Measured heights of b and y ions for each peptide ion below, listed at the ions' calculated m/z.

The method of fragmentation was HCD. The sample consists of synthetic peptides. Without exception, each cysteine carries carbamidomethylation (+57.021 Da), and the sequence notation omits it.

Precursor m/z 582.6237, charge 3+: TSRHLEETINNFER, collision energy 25
175.119: 0.07 "y1"
189.087: 0.01 "b2"
241.627: 0.02 "b4++"
283.140: 0.01 "y4++"
298.169: 0.10 "b5++"
304.162: 0.04 "y2"
340.162: 0.05 "y5++"
345.188: 0.02 "b3"
362.690: 0.36 "b6++"
396.704: 0.06 "y6++"
427.212: 0.45 "b7++"
447.227: 0.04 "y7++"
451.230: 0.09 "y3"
477.736: 0.81 "b8++"
482.247: 0.13 "b4"
511.749: 0.01 "y8++"
534.278: 0.20 "b9++"
565.273: 0.23 "y4"
576.270: 0.01 "y9++"
591.299: 0.17 "b10++"
595.331: 0.09 "b5"
632.812: 0.01 "y10++"
648.321: 0.06 "b11++"
679.316: 1.00 "y5"
701.341: 0.01 "y11++"
721.855: 0.02 "b12++"
724.374: 0.08 "b6"
779.392: 0.02 "y12++"
786.376: 0.03 "b13++"
792.400: 0.26 "y6"
822.908: 0.03 "y13++"
853.416: 0.11 "b7"
893.448: 0.19 "y7"
954.464: 0.15 "b8"
1022.490: 0.15 "y8"
1067.548: 0.05 "b9"
1151.533: 0.05 "y9"

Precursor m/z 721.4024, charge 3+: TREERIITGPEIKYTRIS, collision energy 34
106.050: 0.07 "y1"
219.134: 0.09 "y2"
258.156: 0.17 "b2"
336.675: 0.54 "b5++"
375.235: 0.12 "y3"
384.224: 0.08 "y6++"
387.199: 0.16 "b3"
393.217: 0.08 "b6++"
449.759: 0.11 "b7++"
476.283: 0.18 "y4"
516.241: 0.11 "b4"
528.793: 0.16 "b9++"
553.814: 0.29 "y9++"
577.320: 0.08 "b10++"
582.325: 0.15 "y10++"
632.848: 0.19 "y11++"
639.346: 0.90 "y5"
641.841: 1.00 "b11++"
698.383: 0.31 "b12++"
762.431: 0.56 "b13++"
767.441: 0.77 "y6"
823.983: 0.15 "y14++"
843.962: 0.18 "b14++"
880.525: 0.44 "y7"
888.504: 0.34 "y15++"
894.486: 0.07 "b15++"
953.026: 0.26 "y16++"
1009.568: 0.13 "y8"
1106.620: 0.23 "y9"
1163.642: 0.24 "y10"
1264.690: 0.24 "y11"
1377.774: 0.08 "y12"

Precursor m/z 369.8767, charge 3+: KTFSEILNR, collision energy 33
175.119: 0.86 "y1"
230.150: 0.04 "b2"
289.162: 0.45 "y2"
402.246: 1.00 "y3"
464.250: 0.03 "b4"
515.330: 0.23 "y4"
593.293: 0.16 "b5"
644.373: 0.02 "y5"

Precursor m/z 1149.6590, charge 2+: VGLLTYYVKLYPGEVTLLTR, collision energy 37
157.097: 0.04 "b2"
175.119: 0.16 "y1"
270.181: 0.39 "b3"
383.265: 0.06 "b4"
484.313: 0.07 "b5"
603.382: 0.07 "y5"
647.376: 0.09 "b6"
702.451: 0.20 "y6"
888.515: 0.08 "y8"
985.568: 1.00 "y9"
1148.631: 0.78 "y10"
1261.715: 0.72 "y11"
1389.810: 0.71 "y12"
1488.878: 0.42 "y13"
1651.942: 0.27 "y14"
1815.005: 0.10 "y15"
1916.053: 0.08 "y16"

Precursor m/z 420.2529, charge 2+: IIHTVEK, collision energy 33
147.113: 1.00 "y1"
276.155: 0.26 "y2"
307.169: 0.50 "y5++"
363.711: 0.27 "y6++"
364.234: 0.11 "b3"
375.224: 0.23 "y3"
476.271: 0.46 "y4"
613.330: 0.72 "y5"
726.414: 0.13 "y6"

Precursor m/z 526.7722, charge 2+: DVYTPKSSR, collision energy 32
175.119: 0.03 "y1"
215.103: 0.21 "b2"
239.143: 0.01 "y4++"
262.151: 0.01 "y2"
287.669: 0.21 "y5++"
338.193: 0.13 "y6++"
349.183: 0.06 "y3"
378.166: 0.12 "b3"
419.725: 0.14 "y7++"
469.259: 0.05 "y8++"
477.278: 0.06 "y4"
479.214: 0.05 "b4"
574.331: 1.00 "y5"
675.378: 0.36 "y6"
838.442: 0.50 "y7"

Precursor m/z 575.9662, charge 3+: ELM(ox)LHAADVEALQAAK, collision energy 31
147.113: 0.15 "y1"
218.150: 0.12 "y2"
289.187: 0.29 "y3"
417.246: 0.30 "y4"
530.330: 0.50 "y5"
601.367: 1.00 "y6"
612.323: 0.13 "y12++"
711.349: 0.03 "b6"
730.409: 0.80 "y7"
742.382: 0.15 "y14++"
782.387: 0.04 "b7"
798.924: 0.05 "y15++"
829.478: 0.11 "y8"
897.413: 0.27 "b8"
944.505: 0.09 "y9"
996.482: 0.04 "b9"
1015.542: 0.04 "y10"
1086.579: 0.09 "y11"

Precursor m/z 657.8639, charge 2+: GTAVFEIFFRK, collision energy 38
147.113: 0.05 "y1"
159.076: 0.18 "b2"
230.114: 0.36 "b3"
303.214: 0.12 "y2"
329.182: 0.16 "b4"
355.721: 0.03 "y5++"
420.242: 0.03 "y6++"
450.282: 0.16 "y3"
476.250: 0.02 "b5"
493.777: 0.10 "y7++"
543.311: 0.03 "y8++"
578.829: 0.01 "y9++"
597.351: 0.42 "y4"
605.293: 0.01 "b6"
629.353: 0.01 "y10++"
710.435: 0.50 "y5"
839.477: 0.54 "y6"
986.546: 1.00 "y7"
1085.614: 0.17 "y8"
1156.651: 0.09 "y9"